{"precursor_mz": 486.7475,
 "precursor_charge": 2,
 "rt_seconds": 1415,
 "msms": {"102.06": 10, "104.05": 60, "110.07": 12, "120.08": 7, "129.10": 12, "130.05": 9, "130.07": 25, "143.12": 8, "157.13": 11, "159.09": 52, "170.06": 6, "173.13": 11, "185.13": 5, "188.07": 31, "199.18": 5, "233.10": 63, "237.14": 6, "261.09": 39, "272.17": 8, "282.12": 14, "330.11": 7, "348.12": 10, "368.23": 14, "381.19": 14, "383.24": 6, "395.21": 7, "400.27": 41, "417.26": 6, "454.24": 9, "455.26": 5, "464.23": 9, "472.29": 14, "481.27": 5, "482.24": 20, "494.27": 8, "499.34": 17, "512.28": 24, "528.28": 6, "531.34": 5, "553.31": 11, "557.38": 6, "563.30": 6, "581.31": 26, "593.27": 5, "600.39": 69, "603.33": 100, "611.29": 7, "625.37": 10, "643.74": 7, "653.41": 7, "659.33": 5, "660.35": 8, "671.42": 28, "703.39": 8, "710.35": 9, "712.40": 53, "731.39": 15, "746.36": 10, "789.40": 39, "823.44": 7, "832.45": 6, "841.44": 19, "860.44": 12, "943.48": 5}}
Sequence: MESLGSHVL (confident, 99%)
Modified residues: none
Matched intensity: 33%
Bond coverage: 5 of 8
Peak annotations: 102.06 -> immonium E, 104.05 -> immonium M, 110.07 -> immonium H, 233.10 -> a2, 261.09 -> b2, 282.12 -> int(GSH), 330.11 -> b3-H2O, 348.12 -> b3, 368.23 -> y3, 381.19 -> int(GSHV), 395.21 -> int(LGSH), 494.27 -> y5-H2O, 512.28 -> y5, 625.37 -> y6, 712.40 -> y7, 841.44 -> y8

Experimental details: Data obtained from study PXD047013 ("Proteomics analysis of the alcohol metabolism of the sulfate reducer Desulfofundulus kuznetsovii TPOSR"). Source species: Desulfofundulus sp. TPOSR. The sample: strain: TPOSR (DSM 110707); genome: GCF_011393055.1; material: cells; treatment: methanol (20 mM) as electron donor; time: mid-exponential phase. Digestion was done with trypsin. Recorded with HCD fragmentation (instrument: Orbitrap Exploris 480).